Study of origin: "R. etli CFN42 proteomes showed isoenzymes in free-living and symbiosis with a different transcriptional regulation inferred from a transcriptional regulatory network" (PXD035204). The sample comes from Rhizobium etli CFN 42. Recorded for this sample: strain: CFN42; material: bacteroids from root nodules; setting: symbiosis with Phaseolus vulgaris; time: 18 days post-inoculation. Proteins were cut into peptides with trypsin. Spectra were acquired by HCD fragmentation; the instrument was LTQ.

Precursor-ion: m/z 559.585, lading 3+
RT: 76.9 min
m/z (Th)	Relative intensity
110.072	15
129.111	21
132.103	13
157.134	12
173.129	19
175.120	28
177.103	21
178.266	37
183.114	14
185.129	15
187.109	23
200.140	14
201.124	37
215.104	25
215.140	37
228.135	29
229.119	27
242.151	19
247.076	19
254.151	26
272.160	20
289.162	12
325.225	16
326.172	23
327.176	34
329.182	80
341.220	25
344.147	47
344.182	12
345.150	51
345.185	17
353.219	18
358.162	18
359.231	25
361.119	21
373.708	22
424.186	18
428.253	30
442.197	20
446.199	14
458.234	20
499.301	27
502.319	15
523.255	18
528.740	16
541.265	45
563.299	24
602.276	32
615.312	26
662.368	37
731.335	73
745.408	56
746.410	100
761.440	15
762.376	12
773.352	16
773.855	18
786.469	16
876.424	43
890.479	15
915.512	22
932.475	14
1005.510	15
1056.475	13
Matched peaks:
* 110.072 = Imm-H
* 175.120 = y1
* 247.076 = b2
* 289.162 = y2
* 361.119 = b3
* 528.740 = y9(2+)
* 602.276 = y10(2+)
* 731.335 = y6
* 773.352 = y13(2+)
* 773.855 = y13(2+)+i
* 1056.475 = y9
Sequences that fit:
- MDNLFSTHPDTENR, high, 90%
Mods: none; Matched intensity: 16%; Cleavages seen: 8 of 13; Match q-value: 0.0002; Species: Rhizobium etli; Measured neutral mass: 1675.733 Da; Order taken from the database: S6-H8, P9-E12
Further peaks fit a co-eluting peptide: LDEVVQM[Oxidation]IR, 2+, precursor 559.80. Ions: b2 229.119, b3 358.162, y4 563.299, y5 662.368, y6 761.440, y7 890.479, y8 1005.510